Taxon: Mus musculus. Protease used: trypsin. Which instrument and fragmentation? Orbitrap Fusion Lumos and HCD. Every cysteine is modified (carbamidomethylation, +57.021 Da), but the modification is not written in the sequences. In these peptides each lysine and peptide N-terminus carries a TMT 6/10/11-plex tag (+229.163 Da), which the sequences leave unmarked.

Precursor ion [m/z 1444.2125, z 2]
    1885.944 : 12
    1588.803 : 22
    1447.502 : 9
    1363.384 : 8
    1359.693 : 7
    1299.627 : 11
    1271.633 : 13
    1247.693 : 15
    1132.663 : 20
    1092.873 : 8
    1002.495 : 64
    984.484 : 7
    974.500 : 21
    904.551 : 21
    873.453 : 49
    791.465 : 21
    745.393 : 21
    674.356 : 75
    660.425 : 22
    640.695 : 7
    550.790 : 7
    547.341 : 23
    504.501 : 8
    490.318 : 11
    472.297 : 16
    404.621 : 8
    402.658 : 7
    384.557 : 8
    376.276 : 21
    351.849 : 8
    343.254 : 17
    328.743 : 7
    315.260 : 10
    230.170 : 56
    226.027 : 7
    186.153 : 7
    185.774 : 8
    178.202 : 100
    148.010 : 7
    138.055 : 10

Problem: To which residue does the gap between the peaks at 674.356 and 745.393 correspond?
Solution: Between the peaks lies a gap of 71.037, matching alanine (A), for which the residue mass is 71.037.

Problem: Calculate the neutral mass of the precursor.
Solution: The calculation (m/z − 1.00728) × 2 returns 2886.410 Da.

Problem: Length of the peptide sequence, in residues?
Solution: 22 amino acid residues.

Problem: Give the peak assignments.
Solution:
* 230.17 = intact tag
* 315.26 = a1
* 343.25 = b1
* 376.28 = y1
* 472.30 = b2
* 490.32 = y2
* 547.34 = y3
* 660.43 = y4
* 674.36 = b4
* 745.39 = b5
* 791.47 = y5
* 873.45 = b6
* 904.55 = y6
* 974.50 = a7
* 984.48 = b7-H2O
* 1002.50 = b7
* 1132.66 = y8
* 1247.69 = y9
* 1271.63 = a10
* 1299.63 = b10
* 1588.80 = y12
* 1885.94 = y15

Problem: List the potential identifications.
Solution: IESDAQEPAEPEDDLDIMLGNK
Posterior probability: 99%

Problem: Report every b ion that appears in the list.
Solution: b1, b2, b4, b5, b6, b7 and b10.

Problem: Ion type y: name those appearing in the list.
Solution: y1, y2, y3, y4, y5, y6, y8, y9, y12 and y15.

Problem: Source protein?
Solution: Eukaryotic translation initiation factor 2 subunit 2 (Eif2s2, Q99L45), residues 103 to 124.

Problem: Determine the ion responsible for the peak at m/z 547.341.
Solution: The ion y3 accounts for m/z 547.341: the last 3 residues (GNK), charge 1+.